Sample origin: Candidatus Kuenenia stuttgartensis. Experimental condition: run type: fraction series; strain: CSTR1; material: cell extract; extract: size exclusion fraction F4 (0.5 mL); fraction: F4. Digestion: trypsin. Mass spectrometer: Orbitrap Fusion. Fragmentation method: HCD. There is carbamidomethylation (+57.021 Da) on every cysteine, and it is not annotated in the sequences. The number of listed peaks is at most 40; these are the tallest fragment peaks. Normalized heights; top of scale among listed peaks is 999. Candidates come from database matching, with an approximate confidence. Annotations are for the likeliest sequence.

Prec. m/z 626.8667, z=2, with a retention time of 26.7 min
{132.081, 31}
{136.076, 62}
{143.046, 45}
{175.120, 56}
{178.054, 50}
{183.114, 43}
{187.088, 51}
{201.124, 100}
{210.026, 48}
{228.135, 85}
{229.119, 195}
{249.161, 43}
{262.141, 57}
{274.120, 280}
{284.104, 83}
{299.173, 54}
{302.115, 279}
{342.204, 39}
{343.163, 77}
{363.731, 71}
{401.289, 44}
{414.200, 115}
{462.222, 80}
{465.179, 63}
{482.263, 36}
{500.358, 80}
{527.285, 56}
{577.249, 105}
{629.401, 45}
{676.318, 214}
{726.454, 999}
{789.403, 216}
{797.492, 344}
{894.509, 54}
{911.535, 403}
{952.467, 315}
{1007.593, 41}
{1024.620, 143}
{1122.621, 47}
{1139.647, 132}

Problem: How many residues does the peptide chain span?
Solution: Length: 11 residues.

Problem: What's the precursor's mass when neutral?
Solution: Subtract 1.00728 from the m/z and multiply the result by 2: 1251.719 Da.

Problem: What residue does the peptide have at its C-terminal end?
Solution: The residue is arginine (R).

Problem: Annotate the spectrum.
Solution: 726.454 = y6 | 911.535 = y8 | 797.492 = y7 | 229.119 = b2 | 1024.620 = y9 | 1139.647 = y10 | 414.200 = internal DLNA | 201.124 = a2 | 228.135 = internal LN | 500.358 = y4 | 343.163 = internal DLN | 363.731 = y6++ | 175.120 = y1 | 527.285 = b5 | 299.173 = internal LNA | 894.509 = y8-NH3 | 1122.621 = y10-NH3 | 629.401 = y5 | 401.289 = y3 | 1007.593 = y9-NH3 | 342.204 = b3

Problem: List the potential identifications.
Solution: IDLNAPEVIIR - 99%